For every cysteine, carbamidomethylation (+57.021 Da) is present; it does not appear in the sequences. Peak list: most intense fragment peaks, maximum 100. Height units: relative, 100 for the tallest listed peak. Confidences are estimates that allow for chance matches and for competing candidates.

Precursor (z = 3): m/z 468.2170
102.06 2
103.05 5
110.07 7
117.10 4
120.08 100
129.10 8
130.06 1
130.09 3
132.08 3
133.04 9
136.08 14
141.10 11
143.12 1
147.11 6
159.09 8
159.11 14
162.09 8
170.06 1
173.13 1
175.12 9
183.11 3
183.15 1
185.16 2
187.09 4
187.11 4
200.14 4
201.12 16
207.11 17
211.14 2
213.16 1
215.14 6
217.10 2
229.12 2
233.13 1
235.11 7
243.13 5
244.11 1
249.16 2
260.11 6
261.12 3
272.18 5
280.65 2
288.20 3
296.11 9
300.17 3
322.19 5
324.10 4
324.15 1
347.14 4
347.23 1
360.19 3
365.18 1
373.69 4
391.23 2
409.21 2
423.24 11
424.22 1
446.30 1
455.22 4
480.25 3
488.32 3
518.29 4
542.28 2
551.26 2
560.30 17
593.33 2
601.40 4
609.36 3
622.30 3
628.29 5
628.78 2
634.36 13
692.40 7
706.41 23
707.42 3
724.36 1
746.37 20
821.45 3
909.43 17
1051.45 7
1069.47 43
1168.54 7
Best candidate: FSVCYWHTFR (0.99)
Modifications: only the fixed ones
Chemical formula: C67H87N17O15S
Theoretical neutral mass: 1401.6288 Da
Mass error: +0.2 ppm
Intensity explained: 64%
Bond coverage: 9 of 9
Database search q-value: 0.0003
Protein: Xylose isomerase (NEMVEDRAFT_v1g229384, A7S4Q7)
Protein positions: 7-16
Observed mass: 1401.629 Da
Order not shown by the fragments: none
Annotated peaks: immonium H 110.07 | immonium F 120.08 | immonium C(cam) 133.04 | immonium Y 136.08 | immonium W 159.09 | internal-SV-CO 159.11 | y1 175.12 | internal-SV 187.11 | a2 207.11 | b2-H2O 217.10 | b2 235.11 | internal-VC 260.11 | y4²⁺ 280.65 | internal-CY-CO 296.11 | y2 322.19 | internal-CY 324.10 | internal-WH 324.15 | internal-SVC 347.14 | y5-NH3²⁺ 365.18 | y5²⁺ 373.69 | y3 423.24 | y6²⁺ 455.22 | y4-H2O 542.28 | y4 560.30 | y9²⁺ 628.29 | y5 746.37 | y6 909.43 | y7-H2O 1051.45 | y7 1069.47 | y8 1168.54

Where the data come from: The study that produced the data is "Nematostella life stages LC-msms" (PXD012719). The sample derives from Nematostella vectensis. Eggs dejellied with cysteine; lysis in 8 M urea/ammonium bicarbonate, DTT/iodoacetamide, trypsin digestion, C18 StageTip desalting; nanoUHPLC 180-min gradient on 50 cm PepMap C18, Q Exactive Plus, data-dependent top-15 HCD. The digestion used trypsin. Multiply charged fragments may be listed at their singly charged m/z, since the data were charge-deconvoluted.